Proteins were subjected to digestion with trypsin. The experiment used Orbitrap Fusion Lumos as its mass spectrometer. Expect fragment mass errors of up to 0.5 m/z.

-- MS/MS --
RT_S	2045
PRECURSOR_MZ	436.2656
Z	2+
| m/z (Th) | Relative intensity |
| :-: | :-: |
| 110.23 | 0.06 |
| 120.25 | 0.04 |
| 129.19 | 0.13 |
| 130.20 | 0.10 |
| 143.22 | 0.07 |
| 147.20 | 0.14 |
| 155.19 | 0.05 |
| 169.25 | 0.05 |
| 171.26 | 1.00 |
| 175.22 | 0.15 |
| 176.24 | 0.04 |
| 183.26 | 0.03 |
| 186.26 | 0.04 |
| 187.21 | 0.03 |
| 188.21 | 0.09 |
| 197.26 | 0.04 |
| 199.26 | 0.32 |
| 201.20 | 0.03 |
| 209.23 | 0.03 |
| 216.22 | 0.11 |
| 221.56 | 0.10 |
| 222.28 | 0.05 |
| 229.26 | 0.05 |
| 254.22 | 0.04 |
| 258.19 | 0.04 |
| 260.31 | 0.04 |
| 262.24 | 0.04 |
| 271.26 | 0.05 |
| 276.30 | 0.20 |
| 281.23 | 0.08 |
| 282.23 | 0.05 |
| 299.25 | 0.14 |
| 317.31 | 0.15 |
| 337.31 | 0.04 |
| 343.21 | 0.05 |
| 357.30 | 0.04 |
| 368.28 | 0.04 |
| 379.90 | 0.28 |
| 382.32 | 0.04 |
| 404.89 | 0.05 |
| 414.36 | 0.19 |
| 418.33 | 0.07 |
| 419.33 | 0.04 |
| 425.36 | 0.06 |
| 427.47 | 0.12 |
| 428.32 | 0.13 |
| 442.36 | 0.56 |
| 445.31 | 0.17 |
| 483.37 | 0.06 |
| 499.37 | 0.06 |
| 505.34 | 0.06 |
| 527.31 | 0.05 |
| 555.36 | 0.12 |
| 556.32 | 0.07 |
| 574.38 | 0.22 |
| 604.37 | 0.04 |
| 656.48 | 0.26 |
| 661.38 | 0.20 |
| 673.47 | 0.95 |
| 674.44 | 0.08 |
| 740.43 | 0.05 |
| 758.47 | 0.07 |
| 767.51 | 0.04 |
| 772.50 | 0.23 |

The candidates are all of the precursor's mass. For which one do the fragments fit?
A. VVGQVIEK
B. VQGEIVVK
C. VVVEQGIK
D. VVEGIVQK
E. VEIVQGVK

Choose C, VVVEQGIK. Matched b and y fragment ions: 7 for A, 5 for B, 11 for C, 5 for D and 4 for E.

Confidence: high
Explained peaks: {"147.20": "y1", "260.31": "y2", "317.31": "y3", "445.31": "y4", "574.38": "y5", "673.47": "y6", "337.31": "y6^2+", "772.50": "y7", "199.26": "b2", "555.36": "b5", "129.19": "y1-H2O", "299.25": "y3-H2O", "656.48": "y6-NH3", "171.26": "a2", "674.44": "y6 M+1"}